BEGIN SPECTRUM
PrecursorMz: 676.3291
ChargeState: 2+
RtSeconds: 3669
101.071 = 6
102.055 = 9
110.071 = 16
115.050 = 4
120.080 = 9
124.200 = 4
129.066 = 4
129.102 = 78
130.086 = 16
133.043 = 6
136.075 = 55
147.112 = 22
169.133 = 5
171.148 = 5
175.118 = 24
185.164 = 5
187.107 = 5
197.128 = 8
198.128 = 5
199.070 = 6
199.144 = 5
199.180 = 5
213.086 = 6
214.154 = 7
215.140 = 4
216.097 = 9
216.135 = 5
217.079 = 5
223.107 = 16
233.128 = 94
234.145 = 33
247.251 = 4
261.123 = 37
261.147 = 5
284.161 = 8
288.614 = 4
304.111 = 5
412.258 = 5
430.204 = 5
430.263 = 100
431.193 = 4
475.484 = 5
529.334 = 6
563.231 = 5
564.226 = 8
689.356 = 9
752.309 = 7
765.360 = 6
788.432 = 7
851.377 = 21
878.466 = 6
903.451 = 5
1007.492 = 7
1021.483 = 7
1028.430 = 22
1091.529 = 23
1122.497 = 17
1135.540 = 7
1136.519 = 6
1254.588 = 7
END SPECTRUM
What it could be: {"PYSTDVC(+57.02)VPVSK": "very high, 99%"}
PTMs: carbamidomethylation on C7
Cleavages seen: 9 of 11
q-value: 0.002
Protein's organism: Mytilus edulis
Order taken from the database: S3-T4, P9-V10
Identified fragments: 430.263 = y(4), 233.128 = a(2), 129.102 = y(1)-H2O, 136.075 = imm(Y), 261.123 = b(2), 234.145 = y(2), 1091.529 = y(10), 147.112 = y(1), 130.086 = y(1)-NH3, 689.356 = y(6), 197.128 = VP internal, 564.226 = b(5), 284.161 = PVS internal, 1254.588 = y(11), 788.432 = y(7), 133.043 = imm(C(cam)), 199.070 = TD-H2O internal, 529.334 = y(5), 903.451 = y(8), 216.135 = y(2)-H2O, 217.079 = TD internal, 304.111 = STD internal, 412.258 = y(4)-H2O, 187.107 = VS internal, 169.133 = VP-CO internal, 431.193 = b(4)-H2O

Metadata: Species of origin: Mytilus edulis. Sample conditions: material: digestive gland mitochondria; extract: phosphoprotein enrichment; treatment: normoxic control. The digesting enzyme was trypsin. Source instrument: Q Exactive.